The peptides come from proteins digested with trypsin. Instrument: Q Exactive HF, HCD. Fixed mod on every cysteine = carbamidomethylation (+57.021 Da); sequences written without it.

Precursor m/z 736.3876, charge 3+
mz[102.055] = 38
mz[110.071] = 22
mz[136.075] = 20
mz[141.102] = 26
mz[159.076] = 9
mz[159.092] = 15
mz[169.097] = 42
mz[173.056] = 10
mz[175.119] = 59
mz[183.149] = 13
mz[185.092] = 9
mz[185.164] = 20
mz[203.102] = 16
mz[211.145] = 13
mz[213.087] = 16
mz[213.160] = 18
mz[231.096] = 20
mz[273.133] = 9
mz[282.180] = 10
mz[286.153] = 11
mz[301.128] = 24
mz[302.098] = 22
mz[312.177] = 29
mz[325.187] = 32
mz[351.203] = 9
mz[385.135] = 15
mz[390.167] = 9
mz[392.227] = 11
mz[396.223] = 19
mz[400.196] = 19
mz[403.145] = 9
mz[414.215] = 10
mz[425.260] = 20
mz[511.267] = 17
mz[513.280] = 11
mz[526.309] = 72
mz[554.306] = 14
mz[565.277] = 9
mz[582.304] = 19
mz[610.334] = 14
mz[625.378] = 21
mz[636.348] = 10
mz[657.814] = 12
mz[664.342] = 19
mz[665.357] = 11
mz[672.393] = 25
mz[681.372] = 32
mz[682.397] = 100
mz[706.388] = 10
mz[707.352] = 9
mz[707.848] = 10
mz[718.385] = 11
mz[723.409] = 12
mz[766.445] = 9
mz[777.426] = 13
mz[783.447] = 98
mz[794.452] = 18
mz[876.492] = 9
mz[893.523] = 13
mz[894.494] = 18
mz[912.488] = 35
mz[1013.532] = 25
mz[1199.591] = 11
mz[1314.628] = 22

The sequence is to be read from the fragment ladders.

The precursor is at m/z 736.3876, its charge is 3+, and its neutral mass is 2206.141 Da.

Starting from water plus a proton (19.018), the y series reads from the C-terminus:
y1 175.119: +156.101 = R
y2 312.177: +137.058 = H
y3 425.260: +113.083 = L/I
y4 526.309: +101.049 = T
y5 625.378: +99.069 = V
y6 682.397: +57.019 = G
y7 783.447: +101.050 = T
y8 912.488: +129.041 = E
y9 1013.532: +101.044 = T
y11 1199.591: +186.059 = tentatively A + D, or E + G, order unknown
y12 1314.628: +115.037 = tentatively D
Interval from the last y ion to the full peptide (MH+): 892.52 = unidentified residues

b ladder from the N-terminus, baseline proton = 1.007:
b2 169.097: +168.090 = tentatively A + P, order unknown
b3 282.180: +113.083 = L/I
b4 396.223: +114.043 = N
b5 582.304: +186.081 = W
b6 681.372: +99.068 = V
b7 794.452: +113.080 = L/I
b8 893.523: +99.071 = V

Together the steps give {168.090}LNWVLV{115.037}{186.059}TETGVTLHR, with each open stretch written as its mass. Leu and Ile weigh the same, so both are written L.

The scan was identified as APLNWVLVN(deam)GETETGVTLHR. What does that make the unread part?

168.090: AP, 168.090 by calculation
115.037: N(deam), 115.027 by calculation
186.059: GE, 186.064 by calculation
Calculated mass 2206.138 Da; observed 2206.141 Da.

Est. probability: 98%
Fragment assignments:
ion	m/z
imm(E)	102.055
imm(H)	110.071
a2	141.102
internal TG	159.076
imm(W)	159.092
b2	169.097
internal N(deam)G	173.056
y1	175.119
internal PL-CO	183.149
internal VL-CO	185.164
internal ET-CO	203.102
internal PL	211.145
internal ET-H2O	213.087
internal VL	213.160
internal ET	231.096
internal NW-CO	273.133
b3	282.180
internal WV	286.153
internal NW	301.128
internal N(deam)GE	302.098
y2	312.177
internal PLN	325.187
y7²⁺	392.227
b4	396.223
internal NWV	400.196
internal N(deam)GET	403.145
internal LNW	414.215
y3	425.260
internal PLNW	511.267
internal LNWV	513.280
y4	526.309
a5	554.306
b5-NH3	565.277
b5	582.304
internal PLNWV	610.334
y5	625.378
y12²⁺	657.814
b6-NH3	664.342
b6	681.372
y6	682.397
y13²⁺	707.352
y13²⁺ isotope	707.848
b7-NH3	777.426
y7	783.447
b7	794.452
b8-NH3	876.492
b8	893.523
y8	912.488
y9	1013.532
y11	1199.591
y12	1314.628